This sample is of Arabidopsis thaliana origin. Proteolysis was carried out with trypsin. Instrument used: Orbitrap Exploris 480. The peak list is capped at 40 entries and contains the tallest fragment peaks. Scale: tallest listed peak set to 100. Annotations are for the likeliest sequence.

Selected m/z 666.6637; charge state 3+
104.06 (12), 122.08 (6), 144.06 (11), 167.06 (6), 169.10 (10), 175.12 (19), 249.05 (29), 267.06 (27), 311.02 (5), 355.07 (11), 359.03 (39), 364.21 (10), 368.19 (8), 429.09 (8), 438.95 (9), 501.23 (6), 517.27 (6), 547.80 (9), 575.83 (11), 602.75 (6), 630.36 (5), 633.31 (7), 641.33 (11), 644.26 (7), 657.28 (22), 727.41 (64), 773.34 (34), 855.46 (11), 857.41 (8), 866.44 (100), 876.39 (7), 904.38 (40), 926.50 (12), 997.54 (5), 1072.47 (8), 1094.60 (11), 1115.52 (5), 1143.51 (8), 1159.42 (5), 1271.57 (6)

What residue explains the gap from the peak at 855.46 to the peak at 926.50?
Gap: 71.04 | Match: alanine (A) | Residue mass: 71.04

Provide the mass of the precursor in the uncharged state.
M = (m/z − 1.00728) × 3 = 1996.969 Da.

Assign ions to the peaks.
175.12: y1 +R
517.27: y4 +QVD
630.36: y5 +L
727.41: y6 +P
364.21: y6 2+
855.46: y7 +Q
926.50: y8 +A
997.54: y9 +A
1094.60: y10 +P
547.80: y10 2+
773.34: b7
904.38: b8 +M
501.23: b9 2+ +P
1072.47: b10 +A
1143.51: b11 +A
1271.57: b12 +Q
368.19: b3-NH3
876.39: a8
1115.52: a11
169.10: internal PA

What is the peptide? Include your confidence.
{"ERVDGSEMPAAQPLQVDR": "firm"}

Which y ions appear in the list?
y1, y4, y5, y6, y7, y8, y9 and y10.